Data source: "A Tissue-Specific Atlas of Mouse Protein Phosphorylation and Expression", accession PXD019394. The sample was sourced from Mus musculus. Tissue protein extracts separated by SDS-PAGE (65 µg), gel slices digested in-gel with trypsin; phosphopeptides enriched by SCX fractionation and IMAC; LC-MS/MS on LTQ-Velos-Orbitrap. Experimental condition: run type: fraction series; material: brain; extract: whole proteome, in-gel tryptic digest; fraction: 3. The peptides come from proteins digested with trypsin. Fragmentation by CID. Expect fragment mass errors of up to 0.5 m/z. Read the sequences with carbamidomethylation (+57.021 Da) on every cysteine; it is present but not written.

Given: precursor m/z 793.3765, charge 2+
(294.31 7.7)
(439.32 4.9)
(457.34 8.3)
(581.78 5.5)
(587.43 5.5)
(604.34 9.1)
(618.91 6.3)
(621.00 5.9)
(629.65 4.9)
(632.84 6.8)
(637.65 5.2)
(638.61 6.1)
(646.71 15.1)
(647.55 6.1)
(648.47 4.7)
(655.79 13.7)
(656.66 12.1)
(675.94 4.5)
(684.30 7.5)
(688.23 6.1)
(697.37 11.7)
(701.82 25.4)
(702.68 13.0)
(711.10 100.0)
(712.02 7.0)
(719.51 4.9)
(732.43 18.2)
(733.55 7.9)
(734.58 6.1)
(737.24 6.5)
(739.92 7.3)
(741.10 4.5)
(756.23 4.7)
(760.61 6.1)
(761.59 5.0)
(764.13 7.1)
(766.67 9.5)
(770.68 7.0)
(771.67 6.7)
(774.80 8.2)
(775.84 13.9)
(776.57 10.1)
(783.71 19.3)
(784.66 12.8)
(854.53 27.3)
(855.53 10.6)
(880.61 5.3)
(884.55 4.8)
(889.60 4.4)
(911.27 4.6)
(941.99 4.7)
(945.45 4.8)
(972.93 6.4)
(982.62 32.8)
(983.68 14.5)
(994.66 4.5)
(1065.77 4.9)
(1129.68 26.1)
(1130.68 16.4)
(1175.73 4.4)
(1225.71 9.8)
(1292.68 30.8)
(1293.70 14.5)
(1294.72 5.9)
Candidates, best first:
1. LACTHTGIQFYQF | 99%
Elemental formula: C73H104N18O20S | Calculated mass: 1584.7395 Da | Error: -0.7 ppm | Intensity explained: 49% | Specificity: one end was not made by the enzyme
Interpreted peaks: y2 = 294.31 | y3 = 457.34 | y4 = 604.34 | y5 = 732.43 | b6 = 684.30 | b8 = 854.53 | b9 = 982.62 | b10 = 1129.68 | b11 = 1292.68 | b12++ = 711.10 | y3-H2O = 439.32 | y4-NH3 = 587.43 | y7-H2O = 884.55 | y5 isotope = 733.55 | b8 isotope = 855.53 | b9 isotope = 983.68 | b10 isotope = 1130.68 | b11 isotope = 1293.70